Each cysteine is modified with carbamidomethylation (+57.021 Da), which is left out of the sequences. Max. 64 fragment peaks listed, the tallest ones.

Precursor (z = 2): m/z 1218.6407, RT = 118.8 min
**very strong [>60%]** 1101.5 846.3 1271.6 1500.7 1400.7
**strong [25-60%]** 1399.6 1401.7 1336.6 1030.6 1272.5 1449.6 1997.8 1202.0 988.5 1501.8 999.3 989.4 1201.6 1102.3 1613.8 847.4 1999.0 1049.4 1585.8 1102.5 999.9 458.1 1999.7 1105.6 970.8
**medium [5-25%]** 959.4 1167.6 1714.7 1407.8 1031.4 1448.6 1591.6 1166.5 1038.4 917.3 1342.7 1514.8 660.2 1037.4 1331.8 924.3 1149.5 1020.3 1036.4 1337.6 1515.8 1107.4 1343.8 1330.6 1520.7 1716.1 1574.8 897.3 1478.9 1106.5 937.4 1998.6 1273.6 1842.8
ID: HNIETQEALADLIAAAESIASIR
Estimated probability: 90%
Lower-ranked matches: -
PTMs: none; Chemical formula: C104H174N30O37; Matched intensity: 24%; Bond coverage: 6 of 22; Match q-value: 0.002; Observed mass: 2435.267 Da; Residues the ladder does not order: H1-L9, D11-L12, A16-R23
Interpreted peaks:
| m/z | ion |
|---|---|
| 846.3 | y8 |
| 917.3 | y9 |
| 988.5 | y10 |
| 1101.5 | y11 |
| 1400.7 | y14 |
| 1036.4 | b9 |
| 1107.4 | b10 |
| 1448.6 | b13 |
| 847.4 | y8 isotope |
| 1401.7 | y14 isotope |

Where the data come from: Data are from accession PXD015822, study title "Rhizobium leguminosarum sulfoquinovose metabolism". The sample was prepared from Rhizobium cf. leguminosarum. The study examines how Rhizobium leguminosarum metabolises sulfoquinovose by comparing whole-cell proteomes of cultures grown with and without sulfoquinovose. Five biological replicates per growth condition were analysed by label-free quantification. Sample details: material: whole cell lysate; treatment: sulfoquinovose. The enzyme used for digestion was trypsin. Acquisition details: instrument LTQ Orbitrap Elite, fragmentation CID. Expect fragment mass errors of up to 0.5 m/z.